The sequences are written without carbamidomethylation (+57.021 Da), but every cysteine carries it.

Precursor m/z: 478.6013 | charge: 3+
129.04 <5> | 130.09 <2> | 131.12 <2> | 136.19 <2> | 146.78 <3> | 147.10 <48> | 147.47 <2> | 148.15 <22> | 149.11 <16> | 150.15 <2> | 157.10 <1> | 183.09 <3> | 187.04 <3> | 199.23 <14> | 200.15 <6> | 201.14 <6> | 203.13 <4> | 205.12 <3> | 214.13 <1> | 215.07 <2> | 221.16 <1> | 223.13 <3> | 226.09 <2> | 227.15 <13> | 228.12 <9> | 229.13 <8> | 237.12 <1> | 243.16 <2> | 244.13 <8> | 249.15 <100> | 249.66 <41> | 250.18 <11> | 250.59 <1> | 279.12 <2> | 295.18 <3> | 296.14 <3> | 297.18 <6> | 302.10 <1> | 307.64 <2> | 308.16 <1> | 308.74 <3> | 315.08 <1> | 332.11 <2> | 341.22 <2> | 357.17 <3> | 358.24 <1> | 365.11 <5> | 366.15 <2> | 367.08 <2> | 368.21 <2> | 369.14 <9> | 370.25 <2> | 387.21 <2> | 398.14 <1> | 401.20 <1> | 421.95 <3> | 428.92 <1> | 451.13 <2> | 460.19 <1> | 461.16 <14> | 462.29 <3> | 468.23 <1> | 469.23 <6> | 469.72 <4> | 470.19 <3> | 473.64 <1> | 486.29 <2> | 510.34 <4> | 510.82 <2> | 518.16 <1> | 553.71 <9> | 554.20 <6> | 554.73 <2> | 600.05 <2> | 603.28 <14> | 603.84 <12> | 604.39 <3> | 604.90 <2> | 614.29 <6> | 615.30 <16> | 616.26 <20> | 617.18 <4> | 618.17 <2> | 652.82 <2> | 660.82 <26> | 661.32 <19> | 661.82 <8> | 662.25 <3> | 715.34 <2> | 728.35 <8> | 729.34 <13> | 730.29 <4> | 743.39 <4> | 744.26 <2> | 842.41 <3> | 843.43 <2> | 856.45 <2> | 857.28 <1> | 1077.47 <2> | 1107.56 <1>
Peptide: LDVSYIKEELPK
Confidence in the match: almost certain
PTMs: none
Chemical formula: C66H108N14O21
Monoisotopic mass: 1432.7813 Da
Intensity explained: 26%
Cleavages seen: 10 of 11
Species: Mus musculus
Identified fragments: y1 = 147.10; y2 = 244.13; y3 = 357.17; y5 = 615.30; y6 = 743.39; y7 = 856.45; y8^2 = 510.34; y9^2 = 553.71; y10^2 = 603.28; y11^2 = 660.82; b9 = 1077.47; y1-18 = 129.04; y2-17 = 227.15; y4-17 = 469.23; a2 = 201.14; imm Y = 136.19; y6 M+1 = 744.26; y7 M+1 = 857.28

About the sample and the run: Species sampled: Mus musculus. HA immunoprecipitation, on-bead/in-solution tryptic digestion, StageTip cleanup; 50 cm EASY-Spray C18, 190 min gradient on Ultimate 3000 coupled to Orbitrap Fusion Lumos, HCD with ion trap MS2. The sample was digested using trypsin. Fragmentation by HCD; spectra measured on Orbitrap Fusion Lumos. Expect fragment mass errors of up to 0.5 m/z.